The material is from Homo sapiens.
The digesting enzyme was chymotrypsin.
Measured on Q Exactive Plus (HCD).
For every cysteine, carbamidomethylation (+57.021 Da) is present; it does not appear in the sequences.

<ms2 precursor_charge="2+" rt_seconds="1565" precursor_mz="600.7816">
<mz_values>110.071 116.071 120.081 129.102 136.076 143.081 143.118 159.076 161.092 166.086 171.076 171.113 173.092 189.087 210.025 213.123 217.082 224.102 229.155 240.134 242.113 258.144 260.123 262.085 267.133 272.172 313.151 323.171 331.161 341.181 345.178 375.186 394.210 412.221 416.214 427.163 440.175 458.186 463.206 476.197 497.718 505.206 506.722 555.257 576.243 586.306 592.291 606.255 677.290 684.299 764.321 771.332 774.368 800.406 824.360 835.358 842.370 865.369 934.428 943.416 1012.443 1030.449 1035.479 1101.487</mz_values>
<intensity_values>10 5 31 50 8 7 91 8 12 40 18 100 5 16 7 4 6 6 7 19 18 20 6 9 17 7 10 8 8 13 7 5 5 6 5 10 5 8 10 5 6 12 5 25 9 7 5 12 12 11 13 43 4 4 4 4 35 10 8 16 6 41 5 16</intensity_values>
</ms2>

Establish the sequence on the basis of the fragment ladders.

The neutral mass calculated from the precursor m/z 600.7816 and charge 2+ is 1199.549 Da.

The y ions, taken from the C-terminus, build up from water plus a proton (19.018):
y1 166.086: +147.068 = F
y2 267.133: +101.047 = T
y3 427.163: +160.030 = C(+57.02)
y4 555.257: +128.094 = K
y5 684.299: +129.042 = E
y6 771.332: +87.033 = S
y7 842.370: +71.038 = A
y8 943.416: +101.046 = T
y9 1030.449: +87.033 = S
y10 1101.487: +71.038 = A
From the final y ion to the full peptide (MH+): 99.07 = V

b-ion series, N-terminus onward, starting at 1.007 (a proton):
b2 171.113: +170.106 = maybe A + V, or G + L/I; order not shown
b3 258.144: +87.031 = S
b 934.428: +676.284 = a gap of unknown composition
b 1035.479: +101.051 = T
Remaining mass between the last b ion and MH+ - H2O: 147.07 = F

The assignment is VASTASEKCTF, and calculation gives its mass as 1199.549 Da.

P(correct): 99%
Assigned peaks:
* 120.081 = imm(F)
* 143.118 = a2
* 159.076 = int(AS)
* 161.092 = int(ST-CO)
* 166.086 = y1
* 171.076 = int(ST-H2O)
* 171.113 = b2
* 173.092 = int(TA)
* 189.087 = int(ST)
* 217.082 = int(SE)
* 240.134 = b3-H2O
* 242.113 = int(AST-H2O)
* 258.144 = b3
* 260.123 = int(AST)
* 262.085 = int(CT)
* 267.133 = y2
* 331.161 = int(ASTA)
* 341.181 = b4-H2O
* 345.178 = int(SEK)
* 412.221 = b5-H2O
* 416.214 = int(ASEK)
* 427.163 = y3
* 463.206 = y8-H2O++
* 505.206 = int(SEKC)
* 506.722 = y9-H2O++
* 555.257 = y4
* 684.299 = y5
* 771.332 = y6
* 824.360 = y7-H2O
* 842.370 = y7
* 934.428 = b9
* 943.416 = y8
* 1012.443 = y9-H2O
* 1030.449 = y9
* 1035.479 = b10
* 1101.487 = y10